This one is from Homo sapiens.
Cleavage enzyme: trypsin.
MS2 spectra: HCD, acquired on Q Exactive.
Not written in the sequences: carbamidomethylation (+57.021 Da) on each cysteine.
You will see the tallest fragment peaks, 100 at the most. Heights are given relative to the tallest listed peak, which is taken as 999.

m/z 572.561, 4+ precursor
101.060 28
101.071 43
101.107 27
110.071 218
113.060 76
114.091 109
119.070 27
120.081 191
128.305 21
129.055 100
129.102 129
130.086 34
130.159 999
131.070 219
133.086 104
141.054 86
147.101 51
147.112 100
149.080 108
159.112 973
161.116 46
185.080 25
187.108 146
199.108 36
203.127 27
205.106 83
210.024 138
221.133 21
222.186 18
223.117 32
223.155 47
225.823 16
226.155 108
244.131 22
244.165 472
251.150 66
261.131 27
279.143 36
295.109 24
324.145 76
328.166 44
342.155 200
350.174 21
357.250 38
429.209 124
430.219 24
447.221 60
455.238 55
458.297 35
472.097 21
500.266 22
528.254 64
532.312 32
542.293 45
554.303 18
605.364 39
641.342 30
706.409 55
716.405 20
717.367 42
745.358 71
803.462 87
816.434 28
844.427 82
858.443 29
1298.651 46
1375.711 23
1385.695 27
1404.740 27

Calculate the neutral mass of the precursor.
Mass (neutral) 2286.215 Da, computed as (m/z − 1.00728) × 4.

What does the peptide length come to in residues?
The peptide has 20 residues.

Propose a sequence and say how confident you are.
SVGFHLPSREFQVPTFTIPK (0.99)

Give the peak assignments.
a2 (159.112) | y2 (244.165) | immonium H (110.071) | internal GFH (342.155) | immonium F (120.081) | b2 (187.108) | y1-H2O (129.102) | y2-H2O (226.155) | y1 (147.112) | y7 (803.462) | internal PSREFQ (745.358) | b5 (528.254) | internal PTFT (447.221) | internal GFHL (455.238) | y6 (706.409) | immonium Q (101.071) | y5 (605.364) | y3 (357.250) | y4 (458.297) | y1-NH3 (130.086) | b6 (641.342) | immonium K (101.107) | b12 (1385.695) | b3 (244.131)

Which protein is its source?
Apolipoprotein B-100 (APOB, P04114), residues 1325 to 1344.

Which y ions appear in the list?
y1, y2, y3, y4, y5, y6 and y7.

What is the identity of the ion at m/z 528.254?
For m/z 528.254, the assignment is b5: the first 5 residues (SVGFH), charge 1+.

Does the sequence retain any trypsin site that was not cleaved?
It contains 1, located after R9.